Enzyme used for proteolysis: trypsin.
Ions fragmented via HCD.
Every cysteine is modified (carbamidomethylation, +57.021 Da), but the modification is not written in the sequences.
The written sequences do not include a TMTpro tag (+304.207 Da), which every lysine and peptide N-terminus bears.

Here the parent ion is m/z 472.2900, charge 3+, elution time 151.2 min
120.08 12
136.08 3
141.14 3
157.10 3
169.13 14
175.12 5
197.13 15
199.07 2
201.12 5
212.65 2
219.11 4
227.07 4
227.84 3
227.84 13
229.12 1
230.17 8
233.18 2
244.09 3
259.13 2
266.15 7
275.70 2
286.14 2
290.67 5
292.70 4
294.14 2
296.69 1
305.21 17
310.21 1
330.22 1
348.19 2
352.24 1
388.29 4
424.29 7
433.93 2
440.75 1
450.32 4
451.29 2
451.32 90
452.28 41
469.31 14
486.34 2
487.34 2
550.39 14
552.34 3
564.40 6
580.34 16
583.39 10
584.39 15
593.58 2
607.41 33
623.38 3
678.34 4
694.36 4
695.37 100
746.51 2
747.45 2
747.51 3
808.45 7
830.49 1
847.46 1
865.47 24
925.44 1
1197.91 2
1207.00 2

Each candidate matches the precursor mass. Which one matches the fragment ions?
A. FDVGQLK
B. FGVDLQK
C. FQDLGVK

C. b and y ions matched to peaks: 3 for A, 2 for B and 9 for C.

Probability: 99%
Ion assignments:
m/z 120.08: imm F
m/z 157.10: int(GV)
m/z 201.12: int(DL-CO)
m/z 229.12: int(DL)
m/z 244.09: int(QD)
m/z 275.70: y2^2+
m/z 286.14: int(DLG)
m/z 305.21: tag ion
m/z 424.29: a1
m/z 451.32: y1
m/z 452.28: b1
m/z 550.39: y2
m/z 552.34: a2
m/z 580.34: b2
m/z 607.41: y3
m/z 678.34: b3-NH3
m/z 695.37: b3
m/z 808.45: b4
m/z 847.46: b5-H2O
m/z 865.47: b5